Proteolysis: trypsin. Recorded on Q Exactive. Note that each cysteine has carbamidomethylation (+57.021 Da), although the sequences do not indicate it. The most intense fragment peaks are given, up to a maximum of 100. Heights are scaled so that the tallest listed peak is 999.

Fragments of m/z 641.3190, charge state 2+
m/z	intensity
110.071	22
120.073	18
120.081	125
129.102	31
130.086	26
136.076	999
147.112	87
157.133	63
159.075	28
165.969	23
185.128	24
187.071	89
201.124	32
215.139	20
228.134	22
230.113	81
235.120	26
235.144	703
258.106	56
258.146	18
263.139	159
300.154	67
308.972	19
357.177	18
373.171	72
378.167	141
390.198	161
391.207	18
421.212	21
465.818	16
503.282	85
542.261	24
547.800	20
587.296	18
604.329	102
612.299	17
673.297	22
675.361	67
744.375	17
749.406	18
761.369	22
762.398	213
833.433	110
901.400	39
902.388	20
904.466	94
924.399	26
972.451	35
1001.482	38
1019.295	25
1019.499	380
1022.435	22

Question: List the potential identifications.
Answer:
- YVDAASATLNEK: 99%

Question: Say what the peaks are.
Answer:
ion	m/z
y1	147.112
y3	390.198
y4	503.282
y5	604.329
y6	675.361
y7	762.398
y8	833.433
y9	904.466
y10	1019.499
b2	263.139
b3	378.167
y1-18	129.102
y1-17	130.086
y2-18	258.146
y3-17	373.171
y5-17	587.296
y10-18	1001.482
a2	235.144
int(AS)	159.075
int(DA)	187.071
int(TL)	215.139
int(LN)	228.134
int(AAS)	230.113
int(DAA)	258.106
int(LNE)	357.177
imm. Y	136.076

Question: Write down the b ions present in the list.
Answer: b2 and b3.

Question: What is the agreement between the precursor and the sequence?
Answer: The error is -1.1 ppm, given a calculated m/z of 641.3197.